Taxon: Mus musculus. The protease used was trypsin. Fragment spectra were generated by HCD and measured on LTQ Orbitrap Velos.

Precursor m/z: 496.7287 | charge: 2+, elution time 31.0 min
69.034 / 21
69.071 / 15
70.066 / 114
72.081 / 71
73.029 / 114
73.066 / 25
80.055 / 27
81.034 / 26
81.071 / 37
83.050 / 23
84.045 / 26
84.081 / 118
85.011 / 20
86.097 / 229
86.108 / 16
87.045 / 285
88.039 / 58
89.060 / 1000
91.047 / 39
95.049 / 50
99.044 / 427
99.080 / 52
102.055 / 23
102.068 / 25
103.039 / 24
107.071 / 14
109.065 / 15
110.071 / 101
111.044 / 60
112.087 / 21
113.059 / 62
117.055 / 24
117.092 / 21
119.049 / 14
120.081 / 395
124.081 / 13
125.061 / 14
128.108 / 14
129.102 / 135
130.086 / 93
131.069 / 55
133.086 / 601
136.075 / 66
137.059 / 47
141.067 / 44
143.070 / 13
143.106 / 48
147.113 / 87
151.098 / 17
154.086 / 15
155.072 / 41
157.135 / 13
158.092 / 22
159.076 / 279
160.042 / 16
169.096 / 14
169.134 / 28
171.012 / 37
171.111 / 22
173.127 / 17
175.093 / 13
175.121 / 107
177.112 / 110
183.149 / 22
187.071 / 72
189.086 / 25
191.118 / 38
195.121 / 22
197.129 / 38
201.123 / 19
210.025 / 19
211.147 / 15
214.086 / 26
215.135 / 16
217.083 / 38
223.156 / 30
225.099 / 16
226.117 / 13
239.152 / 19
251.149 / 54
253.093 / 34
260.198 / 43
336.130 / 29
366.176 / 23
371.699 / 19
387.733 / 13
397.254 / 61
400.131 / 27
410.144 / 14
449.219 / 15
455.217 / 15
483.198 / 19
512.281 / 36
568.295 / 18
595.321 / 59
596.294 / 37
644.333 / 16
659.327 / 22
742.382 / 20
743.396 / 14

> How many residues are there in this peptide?
Its length is 8 residues.

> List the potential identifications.
DAFM(ox)DHLK (0.99)

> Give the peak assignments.
y1 = 147.113, y2 = 260.198, y3 = 397.254, y4 = 512.281, y5 = 659.327, b2 = 187.071, y1-H2O = 129.102, y1-NH3 = 130.086, y5-CH4SO = 595.321, a1 = 88.039, a2 = 159.076, DHL internal = 366.176, M(ox)DH internal = 400.131, K-NH3 immonium = 84.081, L/I immonium = 86.097, H immonium = 110.071, F immonium = 120.081